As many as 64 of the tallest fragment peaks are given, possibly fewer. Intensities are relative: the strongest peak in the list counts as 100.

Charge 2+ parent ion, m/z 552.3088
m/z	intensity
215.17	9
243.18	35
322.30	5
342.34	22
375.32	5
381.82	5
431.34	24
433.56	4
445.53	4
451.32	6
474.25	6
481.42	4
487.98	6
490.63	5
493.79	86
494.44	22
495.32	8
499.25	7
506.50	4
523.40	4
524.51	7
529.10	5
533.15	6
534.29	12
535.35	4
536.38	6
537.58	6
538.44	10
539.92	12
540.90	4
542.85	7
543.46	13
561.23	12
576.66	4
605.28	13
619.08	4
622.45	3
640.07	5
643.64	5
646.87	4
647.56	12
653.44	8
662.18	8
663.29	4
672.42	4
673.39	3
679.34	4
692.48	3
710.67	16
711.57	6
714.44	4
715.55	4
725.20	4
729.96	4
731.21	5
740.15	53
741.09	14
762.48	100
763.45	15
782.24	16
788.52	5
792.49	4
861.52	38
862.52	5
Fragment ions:
451.32 → y3 +FER
762.48 → y6 +PTL
861.52 → y7 +V
431.34 → y7++
243.18 → b2 +IE
342.34 → b3 +V
653.44 → b6 +PTL
215.17 → a2
543.46 → precursor-H2O++
763.45 → y6 isotope
862.52 → y7 isotope
Best match: IEVPTLFER, near certain
PTMs: none
Theoretical neutral mass: 1102.6023 Da
Order taken from the database: I1-E2, P4-L6, F7-R9

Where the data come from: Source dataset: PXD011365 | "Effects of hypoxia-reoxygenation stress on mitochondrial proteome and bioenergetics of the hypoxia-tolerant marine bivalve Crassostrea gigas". Sample source (organism): Magallana gigas. Proteolysis: trypsin. Fragment m/z values are accurate only to about 0.5.